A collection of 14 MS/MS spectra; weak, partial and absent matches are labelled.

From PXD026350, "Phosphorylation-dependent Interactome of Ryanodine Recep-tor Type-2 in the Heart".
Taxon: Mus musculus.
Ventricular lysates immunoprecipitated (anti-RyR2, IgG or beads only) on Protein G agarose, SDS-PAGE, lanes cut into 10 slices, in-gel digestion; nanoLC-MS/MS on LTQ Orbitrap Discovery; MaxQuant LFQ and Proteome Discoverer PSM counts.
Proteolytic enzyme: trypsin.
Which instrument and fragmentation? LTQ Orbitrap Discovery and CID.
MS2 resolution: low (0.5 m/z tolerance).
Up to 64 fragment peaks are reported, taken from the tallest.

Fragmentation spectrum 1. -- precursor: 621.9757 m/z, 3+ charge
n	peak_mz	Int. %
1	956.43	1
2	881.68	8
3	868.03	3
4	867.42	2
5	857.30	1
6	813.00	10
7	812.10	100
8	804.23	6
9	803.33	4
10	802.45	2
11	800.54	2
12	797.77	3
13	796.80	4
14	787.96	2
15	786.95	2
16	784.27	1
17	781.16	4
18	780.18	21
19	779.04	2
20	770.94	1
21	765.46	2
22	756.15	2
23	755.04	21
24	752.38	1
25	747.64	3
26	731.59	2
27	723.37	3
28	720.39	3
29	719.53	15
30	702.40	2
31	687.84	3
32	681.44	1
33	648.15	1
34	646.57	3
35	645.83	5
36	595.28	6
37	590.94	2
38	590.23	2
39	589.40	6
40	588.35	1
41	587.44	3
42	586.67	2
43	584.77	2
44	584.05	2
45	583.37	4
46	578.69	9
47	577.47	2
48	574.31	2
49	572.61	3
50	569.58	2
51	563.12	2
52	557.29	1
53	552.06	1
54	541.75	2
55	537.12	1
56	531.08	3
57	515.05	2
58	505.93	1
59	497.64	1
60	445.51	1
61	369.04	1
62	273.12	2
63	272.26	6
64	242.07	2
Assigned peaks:
- y2, 272.26
- y10²⁺, 595.28
- y12²⁺, 719.53
- y13²⁺, 755.04
- y14²⁺, 812.10
- b7, 804.23
- b14²⁺, 796.80
- y15-H2O³⁺ or y15-NH3³⁺, 578.69
Best candidate: LQNAM(ox)TESGVM(ox)LREPR
Estimated probability: 0.99
Runners-up: none found

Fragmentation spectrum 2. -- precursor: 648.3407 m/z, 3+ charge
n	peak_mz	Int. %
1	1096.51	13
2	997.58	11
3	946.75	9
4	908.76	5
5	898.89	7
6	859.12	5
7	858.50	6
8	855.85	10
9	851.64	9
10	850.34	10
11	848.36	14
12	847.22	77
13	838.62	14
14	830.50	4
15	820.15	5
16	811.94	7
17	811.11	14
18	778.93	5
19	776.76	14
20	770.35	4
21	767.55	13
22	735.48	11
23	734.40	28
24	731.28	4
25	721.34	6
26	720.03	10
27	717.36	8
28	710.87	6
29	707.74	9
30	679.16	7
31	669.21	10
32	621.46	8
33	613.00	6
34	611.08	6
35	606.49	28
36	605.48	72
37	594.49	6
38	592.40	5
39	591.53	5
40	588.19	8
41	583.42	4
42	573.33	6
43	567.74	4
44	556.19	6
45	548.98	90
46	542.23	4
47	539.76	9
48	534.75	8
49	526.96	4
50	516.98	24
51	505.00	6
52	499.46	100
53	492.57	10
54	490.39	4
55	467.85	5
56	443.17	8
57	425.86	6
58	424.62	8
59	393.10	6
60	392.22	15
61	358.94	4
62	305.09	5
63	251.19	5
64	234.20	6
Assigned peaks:
- y2, 234.20
- y3, 305.09
- y4, 392.22
- y7, 734.40
- y9, 946.75
- y16²⁺, 847.22
- b2, 251.19
- b7, 721.34
- b8, 850.34
- b9, 997.58
- b9²⁺, 499.46
- b10, 1096.51
- b10²⁺, 548.98
- b11²⁺, 605.48
- b12²⁺, 669.21
- b13²⁺, 720.03
- b14²⁺, 776.76
- b15²⁺, 820.15
- b16²⁺, 855.85
- b17²⁺, 898.89
- y7-NH3, 717.36
- y8-NH3, 830.50
- b10-H2O²⁺, 539.76
- b14-H2O²⁺, 767.55
- b15-H2O²⁺, 811.11
- y7 M+1, 735.48
Best candidate: LHDRGAAEM(ox)VLQTISASK
Estimated probability: 0.99
Runners-up: none found

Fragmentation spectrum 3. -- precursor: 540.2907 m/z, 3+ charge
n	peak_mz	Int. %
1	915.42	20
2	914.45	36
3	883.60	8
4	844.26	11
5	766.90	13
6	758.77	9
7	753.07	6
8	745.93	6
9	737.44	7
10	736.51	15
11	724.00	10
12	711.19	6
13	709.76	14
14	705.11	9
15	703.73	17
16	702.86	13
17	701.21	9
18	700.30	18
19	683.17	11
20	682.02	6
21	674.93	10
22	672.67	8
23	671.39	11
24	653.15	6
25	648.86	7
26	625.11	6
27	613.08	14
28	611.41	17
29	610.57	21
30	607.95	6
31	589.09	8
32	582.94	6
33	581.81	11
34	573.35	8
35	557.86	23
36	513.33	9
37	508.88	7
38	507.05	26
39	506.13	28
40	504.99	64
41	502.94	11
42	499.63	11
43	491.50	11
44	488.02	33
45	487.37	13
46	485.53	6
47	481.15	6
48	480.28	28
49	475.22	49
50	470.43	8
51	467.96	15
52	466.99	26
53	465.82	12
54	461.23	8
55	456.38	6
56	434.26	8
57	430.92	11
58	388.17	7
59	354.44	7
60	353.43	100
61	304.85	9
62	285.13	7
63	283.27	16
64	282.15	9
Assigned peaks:
- y4, 480.28
- y5²⁺, 304.85
- y6²⁺, 353.43
- y8²⁺, 475.22
- y10²⁺, 581.81
- y11²⁺, 610.57
- y13²⁺, 702.86
- b7, 671.39
- b9, 914.45
- y4 M+1, 481.15
- b9 M+1, 915.42
Best candidate: LTGKGVDQDPKGTFR
Estimated probability: 0.98
Runners-up: none found

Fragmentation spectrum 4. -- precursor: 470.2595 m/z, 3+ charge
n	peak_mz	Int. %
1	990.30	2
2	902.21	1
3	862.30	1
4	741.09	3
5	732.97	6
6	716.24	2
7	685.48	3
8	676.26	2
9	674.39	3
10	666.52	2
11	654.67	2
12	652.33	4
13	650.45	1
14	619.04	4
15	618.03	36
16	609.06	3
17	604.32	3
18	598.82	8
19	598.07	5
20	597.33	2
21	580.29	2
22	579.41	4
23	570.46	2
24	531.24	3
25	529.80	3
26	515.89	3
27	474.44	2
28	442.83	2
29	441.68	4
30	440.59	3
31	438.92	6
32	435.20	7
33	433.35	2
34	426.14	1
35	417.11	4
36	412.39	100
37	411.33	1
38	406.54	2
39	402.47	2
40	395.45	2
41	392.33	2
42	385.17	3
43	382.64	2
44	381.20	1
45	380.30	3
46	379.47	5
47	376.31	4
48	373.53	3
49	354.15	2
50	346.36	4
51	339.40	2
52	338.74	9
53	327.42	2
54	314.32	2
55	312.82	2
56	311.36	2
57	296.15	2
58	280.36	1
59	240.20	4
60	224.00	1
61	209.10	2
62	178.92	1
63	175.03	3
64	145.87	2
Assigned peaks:
- y5, 579.41
- y6, 676.26
- y6²⁺, 338.74
- y11³⁺, 412.39
- b10²⁺, 515.89
- y11²⁺ or b12²⁺, 618.03
- y5 M+1, 580.29
Best candidate: SSPFKVSPLSFGR
Estimated probability: 0.98
Runners-up: none found

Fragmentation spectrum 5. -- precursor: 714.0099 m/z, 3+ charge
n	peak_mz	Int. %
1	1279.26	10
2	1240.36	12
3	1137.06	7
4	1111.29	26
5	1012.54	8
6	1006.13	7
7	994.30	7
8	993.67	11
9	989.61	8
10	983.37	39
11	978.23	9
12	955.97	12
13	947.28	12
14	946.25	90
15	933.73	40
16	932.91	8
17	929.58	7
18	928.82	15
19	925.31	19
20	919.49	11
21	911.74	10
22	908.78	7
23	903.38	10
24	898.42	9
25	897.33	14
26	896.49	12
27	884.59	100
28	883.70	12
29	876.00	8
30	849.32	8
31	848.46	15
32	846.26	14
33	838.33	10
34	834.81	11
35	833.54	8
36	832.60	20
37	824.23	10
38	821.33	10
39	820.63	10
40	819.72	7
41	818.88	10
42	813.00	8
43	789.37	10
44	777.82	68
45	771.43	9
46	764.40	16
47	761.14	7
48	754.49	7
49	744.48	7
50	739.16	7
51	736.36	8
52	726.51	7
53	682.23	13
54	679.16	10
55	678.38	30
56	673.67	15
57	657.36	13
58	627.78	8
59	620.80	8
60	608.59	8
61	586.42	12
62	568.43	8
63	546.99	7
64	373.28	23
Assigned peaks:
- y3, 373.28
- y5, 586.42
- y6, 657.36
- y7, 771.43
- y11²⁺, 608.59
- y15²⁺, 838.33
- y16²⁺, 911.74
- b6, 739.16
- b8, 925.31
- b10, 1111.29
- b11, 1240.36
- b11²⁺, 620.80
- b14²⁺, 777.82
- b15²⁺, 834.81
- b16²⁺, 884.59
- b17²⁺, 933.73
- b18²⁺, 983.37
- y7-NH3, 754.49
- b9-H2O, 994.30
- a8, 897.33
- b9 or y9-NH3, 1012.54
Best candidate: FAVFC(cam)NGESVEENANVVVR
Estimated probability: 0.99
Runners-up: none found

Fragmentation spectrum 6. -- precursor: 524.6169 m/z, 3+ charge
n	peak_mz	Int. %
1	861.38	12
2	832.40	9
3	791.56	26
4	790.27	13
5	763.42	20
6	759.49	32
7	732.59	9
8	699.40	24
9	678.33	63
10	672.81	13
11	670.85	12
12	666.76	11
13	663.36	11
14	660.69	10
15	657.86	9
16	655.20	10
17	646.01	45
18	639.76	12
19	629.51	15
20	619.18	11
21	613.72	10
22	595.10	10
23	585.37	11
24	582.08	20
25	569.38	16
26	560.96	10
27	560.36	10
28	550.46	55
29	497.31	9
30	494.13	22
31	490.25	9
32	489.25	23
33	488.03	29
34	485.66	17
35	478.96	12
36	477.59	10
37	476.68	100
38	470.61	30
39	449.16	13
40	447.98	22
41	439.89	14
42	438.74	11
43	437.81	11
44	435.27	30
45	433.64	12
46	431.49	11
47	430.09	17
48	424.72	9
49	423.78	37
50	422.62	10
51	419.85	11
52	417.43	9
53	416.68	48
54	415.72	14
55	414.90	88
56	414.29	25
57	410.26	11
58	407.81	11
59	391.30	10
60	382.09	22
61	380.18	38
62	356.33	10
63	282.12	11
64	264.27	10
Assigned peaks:
- y3, 435.27
- y4, 550.46
- y5, 678.33
- y6, 791.56
- y9²⁺, 582.08
- y10²⁺, 646.01
- y11³⁺, 476.68
- b3, 282.12
- b4, 410.26
- b7²⁺, 391.30
- b8²⁺, 447.98
- b10²⁺, 569.38
- b10³⁺, 380.18
- b12²⁺, 699.40
Best candidate: GSHKKQDLQDLFR
Estimated probability: 0.99
Runners-up: none found

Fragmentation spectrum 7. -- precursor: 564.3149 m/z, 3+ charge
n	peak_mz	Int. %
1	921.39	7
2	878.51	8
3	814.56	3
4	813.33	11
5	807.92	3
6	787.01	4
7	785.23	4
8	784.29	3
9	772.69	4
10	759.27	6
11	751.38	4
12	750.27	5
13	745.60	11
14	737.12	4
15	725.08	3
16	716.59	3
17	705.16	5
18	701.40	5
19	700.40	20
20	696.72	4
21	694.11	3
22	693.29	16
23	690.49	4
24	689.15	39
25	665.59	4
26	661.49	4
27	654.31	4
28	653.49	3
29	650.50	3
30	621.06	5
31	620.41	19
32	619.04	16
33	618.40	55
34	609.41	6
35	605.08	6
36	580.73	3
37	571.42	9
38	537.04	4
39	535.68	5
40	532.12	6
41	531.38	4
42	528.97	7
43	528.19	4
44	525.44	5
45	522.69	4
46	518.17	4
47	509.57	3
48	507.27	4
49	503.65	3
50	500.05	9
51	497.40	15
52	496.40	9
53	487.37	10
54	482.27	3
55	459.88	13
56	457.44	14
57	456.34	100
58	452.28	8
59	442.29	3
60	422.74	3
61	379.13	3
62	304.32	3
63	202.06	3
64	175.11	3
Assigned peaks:
- y1, 175.11
- y4, 456.34
- y5, 571.42
- y6, 700.40
- y7, 813.33
- y9²⁺, 500.05
- y11²⁺, 620.41
- y12²⁺, 689.15
- y12³⁺, 459.88
- y13²⁺, 745.60
- y13³⁺, 497.40
- b2, 202.06
- b4, 452.28
- b8, 878.51
- b9²⁺, 496.40
- b11²⁺, 618.40
- b9-H2O²⁺, 487.37
- b6 or b13-H2O²⁺, 693.29
- y4 M+1, 457.44
- y6 M+1, 701.40
Best candidate: SNIHLQGKLEDPAIR
Estimated probability: 0.99
Runners-up: none found

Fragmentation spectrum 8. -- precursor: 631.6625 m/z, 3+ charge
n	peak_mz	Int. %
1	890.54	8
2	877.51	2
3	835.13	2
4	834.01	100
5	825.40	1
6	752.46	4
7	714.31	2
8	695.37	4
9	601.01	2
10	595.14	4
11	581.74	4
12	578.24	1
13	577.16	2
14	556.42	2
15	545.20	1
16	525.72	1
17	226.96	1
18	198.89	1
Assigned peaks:
- y10²⁺, 581.74
- y12²⁺, 695.37
- y13²⁺, 752.46
- y14²⁺, 834.01
- y15²⁺, 890.54
Best candidate: IIYNNLGIDEGAWMKR
Estimated probability: 0.90
Runners-up: none found

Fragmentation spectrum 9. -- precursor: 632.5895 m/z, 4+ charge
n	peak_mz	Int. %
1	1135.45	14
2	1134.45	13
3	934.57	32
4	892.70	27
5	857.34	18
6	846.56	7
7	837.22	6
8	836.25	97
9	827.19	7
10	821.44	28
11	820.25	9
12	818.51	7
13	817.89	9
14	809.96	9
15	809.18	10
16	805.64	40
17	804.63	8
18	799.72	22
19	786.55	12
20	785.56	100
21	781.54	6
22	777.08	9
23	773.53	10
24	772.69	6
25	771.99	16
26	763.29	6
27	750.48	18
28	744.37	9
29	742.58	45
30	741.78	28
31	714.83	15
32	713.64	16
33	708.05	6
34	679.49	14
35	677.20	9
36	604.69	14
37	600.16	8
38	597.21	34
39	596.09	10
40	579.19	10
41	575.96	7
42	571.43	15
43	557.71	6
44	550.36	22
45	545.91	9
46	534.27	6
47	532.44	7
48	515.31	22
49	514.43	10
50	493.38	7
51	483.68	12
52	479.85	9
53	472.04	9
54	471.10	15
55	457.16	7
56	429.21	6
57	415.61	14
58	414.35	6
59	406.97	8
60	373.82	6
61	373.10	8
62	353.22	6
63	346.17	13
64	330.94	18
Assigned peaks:
- y12²⁺, 713.64
- y13²⁺, 741.78
- y14²⁺, 785.56
- y15²⁺, 836.25
- y15³⁺, 557.71
- y16²⁺, 892.70
- y21³⁺, 805.64
- b6, 744.37
- b7, 857.34
- b7²⁺, 429.21
- b8²⁺, 479.85
- b14²⁺, 781.54
- y10 or b20²⁺, 1134.45
Best candidate: LPKNYQLTSGYKPAPM(ox)DLSFIK
Estimated probability: 0.90
Runners-up: none found

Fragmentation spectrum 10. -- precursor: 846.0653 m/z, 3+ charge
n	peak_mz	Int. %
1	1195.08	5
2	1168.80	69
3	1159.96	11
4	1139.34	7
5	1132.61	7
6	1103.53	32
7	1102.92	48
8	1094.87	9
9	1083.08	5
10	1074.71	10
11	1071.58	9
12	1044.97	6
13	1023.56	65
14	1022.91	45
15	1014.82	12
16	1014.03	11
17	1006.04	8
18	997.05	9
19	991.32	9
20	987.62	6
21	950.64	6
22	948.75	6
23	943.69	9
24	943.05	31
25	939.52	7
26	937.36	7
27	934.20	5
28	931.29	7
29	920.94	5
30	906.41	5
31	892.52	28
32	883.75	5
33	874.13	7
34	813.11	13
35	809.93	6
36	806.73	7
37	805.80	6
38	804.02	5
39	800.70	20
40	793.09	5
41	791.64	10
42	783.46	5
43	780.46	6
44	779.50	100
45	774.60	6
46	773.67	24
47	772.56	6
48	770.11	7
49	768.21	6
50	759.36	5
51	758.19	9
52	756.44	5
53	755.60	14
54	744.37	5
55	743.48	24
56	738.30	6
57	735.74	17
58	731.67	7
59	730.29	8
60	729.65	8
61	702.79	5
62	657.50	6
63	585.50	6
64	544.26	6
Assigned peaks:
- y5, 544.26
- y6, 657.50
- y10, 1132.61
- y13²⁺, 743.48
- y14²⁺, 800.70
- y16²⁺, 892.52
- y17²⁺, 943.05
- y18²⁺, 1022.91
- y19²⁺, 1102.92
- y19³⁺, 735.74
- y20²⁺, 1168.80
- y20³⁺, 779.50
- b8, 937.36
- b12²⁺, 702.79
- b17²⁺, 997.05
- y14-H2O²⁺, 791.64
- y18-H2O²⁺, 1014.03
Best candidate: AEMC(cam)C(cam)TALNSEHM(ox)NTLLGNILK
Estimated probability: 0.99
Runners-up: none found

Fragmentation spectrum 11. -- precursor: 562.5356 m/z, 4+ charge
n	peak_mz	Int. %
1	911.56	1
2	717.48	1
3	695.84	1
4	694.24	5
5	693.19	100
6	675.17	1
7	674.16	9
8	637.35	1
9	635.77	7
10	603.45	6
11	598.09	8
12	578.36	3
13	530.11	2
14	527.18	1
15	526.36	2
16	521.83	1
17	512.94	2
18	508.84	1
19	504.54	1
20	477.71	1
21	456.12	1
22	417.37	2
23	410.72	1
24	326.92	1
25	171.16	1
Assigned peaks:
- y9²⁺, 603.45
- y14³⁺, 598.09
- y15³⁺, 635.77
- y16³⁺, 674.16
- y17³⁺, 693.19
Best candidate: GLGDIMNNKVFYQHPNLMR
Estimated probability: 0.90
Runners-up: none found

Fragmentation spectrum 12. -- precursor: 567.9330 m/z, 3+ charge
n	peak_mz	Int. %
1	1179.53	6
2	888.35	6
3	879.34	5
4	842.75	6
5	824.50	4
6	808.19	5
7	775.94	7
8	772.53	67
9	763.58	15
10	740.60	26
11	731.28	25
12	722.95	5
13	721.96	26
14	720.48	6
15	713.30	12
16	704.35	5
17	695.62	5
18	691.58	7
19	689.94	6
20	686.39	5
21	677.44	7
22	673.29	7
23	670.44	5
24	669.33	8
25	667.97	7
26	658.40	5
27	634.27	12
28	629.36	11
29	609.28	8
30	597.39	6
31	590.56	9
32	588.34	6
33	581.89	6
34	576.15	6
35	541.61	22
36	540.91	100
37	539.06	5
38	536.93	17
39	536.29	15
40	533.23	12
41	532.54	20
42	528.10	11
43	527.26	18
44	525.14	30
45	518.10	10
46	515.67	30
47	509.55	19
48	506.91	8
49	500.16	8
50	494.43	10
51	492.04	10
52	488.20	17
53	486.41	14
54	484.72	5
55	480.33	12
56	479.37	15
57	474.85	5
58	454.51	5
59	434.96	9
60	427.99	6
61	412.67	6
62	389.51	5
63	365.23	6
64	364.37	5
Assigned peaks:
- y3, 365.23
- y5, 609.28
- y7, 824.50
- y7²⁺, 412.67
- y8²⁺, 486.41
- y11²⁺, 686.39
- y12²⁺, 721.96
- y13²⁺, 772.53
- y13³⁺, 515.67
- b7, 731.28
- b12²⁺, 669.33
- y13-H2O²⁺, 763.58
Best candidate: SATADREFSKEDM(ox)AK
Estimated probability: 0.99
Runners-up: none found

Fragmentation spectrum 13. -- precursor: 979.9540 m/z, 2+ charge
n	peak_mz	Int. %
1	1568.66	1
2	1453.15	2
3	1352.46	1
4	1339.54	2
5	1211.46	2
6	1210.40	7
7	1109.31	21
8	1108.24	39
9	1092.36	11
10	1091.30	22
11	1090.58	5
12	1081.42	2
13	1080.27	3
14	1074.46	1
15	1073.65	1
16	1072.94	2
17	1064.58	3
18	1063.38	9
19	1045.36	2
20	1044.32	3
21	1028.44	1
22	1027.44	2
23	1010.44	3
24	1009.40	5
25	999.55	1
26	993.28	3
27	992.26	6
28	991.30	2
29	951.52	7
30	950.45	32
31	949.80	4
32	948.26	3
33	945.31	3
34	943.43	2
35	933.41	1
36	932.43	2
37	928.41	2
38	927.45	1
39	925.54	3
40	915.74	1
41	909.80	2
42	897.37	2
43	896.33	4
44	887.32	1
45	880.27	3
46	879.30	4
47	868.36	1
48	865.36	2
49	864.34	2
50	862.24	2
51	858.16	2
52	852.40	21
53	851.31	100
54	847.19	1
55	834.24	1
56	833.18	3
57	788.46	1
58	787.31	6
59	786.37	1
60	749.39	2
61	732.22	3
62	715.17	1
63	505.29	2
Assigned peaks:
- y7, 851.31
- y8, 950.45
- y9, 1063.38
- y10, 1210.40
- y14²⁺, 858.16
- b6, 749.39
- b7, 896.33
- b8, 1009.40
- b9, 1108.24
- y7-H2O, 833.18
- b6-NH3, 732.22
- b7-NH3, 879.30
- b8-NH3, 992.26
- b9-H2O, 1090.58
- b9-NH3, 1091.30
- y7 M+1, 852.40
- b7-NH3 M+1, 880.27
- b7 M+1, 897.37
- y8 M+1, 951.52
- b8-NH3 M+1, 993.28
- b8 M+1, 1010.44
- b9-NH3 M+1, 1092.36
- b9 M+1, 1109.31
- y10 M+1, 1211.46
Best candidate: LMM(ox)NNEFIVPM(ox)TEETK
Estimated probability: 0.65
Runners-up: LM(ox)MNNEFIVPM(ox)TEETK, probability 0.25
Too few site-determining ions to place the modification firmly.

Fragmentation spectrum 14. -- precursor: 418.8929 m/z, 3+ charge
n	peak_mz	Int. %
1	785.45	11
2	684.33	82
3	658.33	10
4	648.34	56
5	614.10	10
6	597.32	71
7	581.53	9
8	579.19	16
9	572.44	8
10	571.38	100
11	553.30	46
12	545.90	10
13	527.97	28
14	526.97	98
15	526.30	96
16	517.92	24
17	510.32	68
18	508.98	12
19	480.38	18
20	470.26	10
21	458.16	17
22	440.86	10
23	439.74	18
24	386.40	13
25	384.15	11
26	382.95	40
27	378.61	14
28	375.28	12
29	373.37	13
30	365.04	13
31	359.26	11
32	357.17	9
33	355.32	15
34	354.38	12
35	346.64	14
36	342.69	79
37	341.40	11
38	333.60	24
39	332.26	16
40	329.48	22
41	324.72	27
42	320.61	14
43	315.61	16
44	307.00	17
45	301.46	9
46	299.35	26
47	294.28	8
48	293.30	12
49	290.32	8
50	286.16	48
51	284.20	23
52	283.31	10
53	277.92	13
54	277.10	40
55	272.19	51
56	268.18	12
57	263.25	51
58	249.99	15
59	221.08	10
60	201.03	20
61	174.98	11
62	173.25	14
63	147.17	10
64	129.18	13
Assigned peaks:
- y1, 147.17
- y4, 510.32
- y5, 597.32
- y5²⁺, 299.35
- y6, 684.33
- y6²⁺, 342.69
- y7, 785.45
- b3, 357.17
- b4, 470.26
- b5²⁺, 286.16
- b6, 658.33
- b7²⁺, 373.37
- b5 or y10²⁺, 571.38
Best candidate: LKDLTSSDTFK
Estimated probability: 0.99
Runners-up: none found